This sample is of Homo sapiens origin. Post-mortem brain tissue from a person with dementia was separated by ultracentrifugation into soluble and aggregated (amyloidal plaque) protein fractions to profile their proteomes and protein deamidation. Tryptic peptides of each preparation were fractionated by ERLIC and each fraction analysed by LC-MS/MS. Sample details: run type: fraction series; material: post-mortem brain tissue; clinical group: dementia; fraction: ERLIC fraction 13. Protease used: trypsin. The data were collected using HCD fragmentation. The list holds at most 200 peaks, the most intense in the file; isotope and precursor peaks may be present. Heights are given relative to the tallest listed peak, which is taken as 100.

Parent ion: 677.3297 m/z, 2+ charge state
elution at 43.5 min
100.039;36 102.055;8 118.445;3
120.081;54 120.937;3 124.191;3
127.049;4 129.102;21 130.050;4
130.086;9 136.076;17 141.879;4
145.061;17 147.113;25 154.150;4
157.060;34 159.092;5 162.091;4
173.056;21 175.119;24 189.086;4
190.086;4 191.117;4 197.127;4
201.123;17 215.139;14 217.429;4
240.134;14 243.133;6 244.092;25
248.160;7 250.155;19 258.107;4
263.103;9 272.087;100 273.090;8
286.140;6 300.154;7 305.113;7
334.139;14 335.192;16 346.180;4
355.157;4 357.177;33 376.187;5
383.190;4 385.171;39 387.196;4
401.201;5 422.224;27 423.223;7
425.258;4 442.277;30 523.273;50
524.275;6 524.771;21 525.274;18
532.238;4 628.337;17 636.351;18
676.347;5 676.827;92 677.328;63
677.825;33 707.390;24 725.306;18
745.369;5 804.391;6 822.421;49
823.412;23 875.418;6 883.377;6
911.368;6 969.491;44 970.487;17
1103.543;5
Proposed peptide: [Acetyl]-GGDLFDAITSSTK, 99%
Precursor error: -0.8 ppm | Cleavages seen: 12 of 12 | From protein: Serine/threonine-protein kinase DCLK2 (DCLK2, Q8N568) | Protein's organism: Homo sapiens | Precursor neutral mass: 1352.645 Da | Order taken from the database: none
Fragment assignments:
147.113  y1 +K
248.160  y2 +T
335.192  y3 +S
422.224  y4 +S
523.273  y5 +T
636.351  y6 +I
707.390  y7 +A
822.421  y8 +D
969.491  y9 +F
100.039  b1 +[Acetyl]-G
157.060  b2 +G
272.087  b3 +D
385.171  b4 +L
532.238  b5 +F
129.102  y1-H2O
130.086  y1-NH3
244.092  a3
357.177  a4
677.328  parent^2+
145.061  int(GD-CO)
173.056  int(GD)
189.086  int(TS)
197.127  int(IT-H2O)
215.139  int(IT)
263.103  int(FD)
286.140  int(GDL)
300.154  int(DAI)
334.139  int(FDA)
376.187  int(DLF)
401.201  int(DAIT)
120.081  immonium F
273.090  b3 iso1
423.223  y4 iso1
524.275  y5 iso1
677.825  parent^2+ iso1
970.487  y9 iso1